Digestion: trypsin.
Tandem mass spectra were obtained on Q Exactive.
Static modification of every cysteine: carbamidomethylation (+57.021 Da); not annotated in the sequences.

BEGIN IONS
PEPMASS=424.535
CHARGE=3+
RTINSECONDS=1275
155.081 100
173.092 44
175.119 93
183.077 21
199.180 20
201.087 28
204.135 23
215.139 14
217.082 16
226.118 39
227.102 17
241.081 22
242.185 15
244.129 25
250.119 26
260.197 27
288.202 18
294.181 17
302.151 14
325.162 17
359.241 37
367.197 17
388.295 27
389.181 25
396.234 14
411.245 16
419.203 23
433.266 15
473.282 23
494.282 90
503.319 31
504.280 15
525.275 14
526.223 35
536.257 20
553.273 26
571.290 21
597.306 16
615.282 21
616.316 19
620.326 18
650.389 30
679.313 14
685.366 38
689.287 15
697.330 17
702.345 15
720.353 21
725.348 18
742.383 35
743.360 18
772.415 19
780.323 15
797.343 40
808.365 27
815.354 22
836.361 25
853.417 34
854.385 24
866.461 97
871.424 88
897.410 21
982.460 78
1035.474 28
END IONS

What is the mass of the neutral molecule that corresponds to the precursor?
1270.583 Da; that is (m/z − 1.00728) times 3.

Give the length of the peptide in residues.
Its length is 10 residues.

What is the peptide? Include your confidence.
EAAEEERYFK
Reliability: confident

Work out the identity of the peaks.
294.181,y2
742.383,y5
871.424,y6
536.257,y8++
201.087,b2
815.354,b7
853.417,y6-H2O
982.460,y7-H2O
183.077,b2-H2O
797.343,b7-H2O
173.092,a2
244.129,a3

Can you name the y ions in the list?
y2, y5, y6 and y8.

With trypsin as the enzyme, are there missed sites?
1 found, after R7.

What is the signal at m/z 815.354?
m/z: 815.354 | Ion: b7 | Description: the first 7 residues (EAAEEER), charge 1+